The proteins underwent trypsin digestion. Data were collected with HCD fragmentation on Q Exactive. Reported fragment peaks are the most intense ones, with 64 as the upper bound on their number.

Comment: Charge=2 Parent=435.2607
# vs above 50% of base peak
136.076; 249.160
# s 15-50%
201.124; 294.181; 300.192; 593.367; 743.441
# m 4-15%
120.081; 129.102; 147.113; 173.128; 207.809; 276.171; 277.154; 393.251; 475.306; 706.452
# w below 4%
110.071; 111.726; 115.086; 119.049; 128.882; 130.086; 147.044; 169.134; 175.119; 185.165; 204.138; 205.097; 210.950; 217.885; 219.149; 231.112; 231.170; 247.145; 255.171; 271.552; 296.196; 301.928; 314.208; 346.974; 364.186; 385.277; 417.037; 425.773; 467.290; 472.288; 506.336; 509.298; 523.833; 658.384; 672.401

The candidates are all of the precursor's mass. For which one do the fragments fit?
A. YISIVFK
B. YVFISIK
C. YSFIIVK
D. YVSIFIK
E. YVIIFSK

(A)
Matched ions (b and y): 8 for A, 2 for B, 2 for C, 2 for D and 2 for E.

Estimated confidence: near certain, 99%
Annotated peaks:
136.076 Imm-Y
249.160 a2
593.367 y5
294.181 y2
300.192 internal SIV
201.124 internal IS
393.251 y3
129.102 y1-H2O
147.113 y1
173.128 internal IS-CO
120.081 Imm-F
706.452 y6
277.154 b2
276.171 y2-H2O
130.086 y1-NH3
296.196 internal ISI-H2O
219.149 internal VF-CO
506.336 y4
247.145 internal VF
364.186 b3
314.208 internal ISI